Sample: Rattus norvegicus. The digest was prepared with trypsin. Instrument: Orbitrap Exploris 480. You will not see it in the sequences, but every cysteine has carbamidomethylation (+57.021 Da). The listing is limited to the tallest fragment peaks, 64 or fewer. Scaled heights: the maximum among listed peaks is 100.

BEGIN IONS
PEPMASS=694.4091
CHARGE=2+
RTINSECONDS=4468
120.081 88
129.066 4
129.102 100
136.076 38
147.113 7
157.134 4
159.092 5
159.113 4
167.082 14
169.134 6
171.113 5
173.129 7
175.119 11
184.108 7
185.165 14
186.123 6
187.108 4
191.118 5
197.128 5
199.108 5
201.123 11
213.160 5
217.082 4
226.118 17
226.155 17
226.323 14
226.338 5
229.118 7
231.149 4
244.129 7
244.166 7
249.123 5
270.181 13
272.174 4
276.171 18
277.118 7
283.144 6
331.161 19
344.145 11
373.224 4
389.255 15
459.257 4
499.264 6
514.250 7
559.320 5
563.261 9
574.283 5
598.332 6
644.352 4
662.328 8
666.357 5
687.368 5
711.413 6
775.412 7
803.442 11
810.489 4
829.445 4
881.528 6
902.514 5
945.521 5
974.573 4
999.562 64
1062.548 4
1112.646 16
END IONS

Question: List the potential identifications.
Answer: FKLPVWETIVR, 99%

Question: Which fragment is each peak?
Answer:
* 175.12 = y1
* 803.44 = y6
* 902.51 = y7
* 999.56 = y8
* 1112.65 = y9
* 276.17 = b2
* 389.26 = b3
* 120.08 = immonium F
* 159.09 = immonium W

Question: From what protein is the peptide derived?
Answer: AH receptor-interacting protein (Aip, Q5FWY5), residues 68 to 78.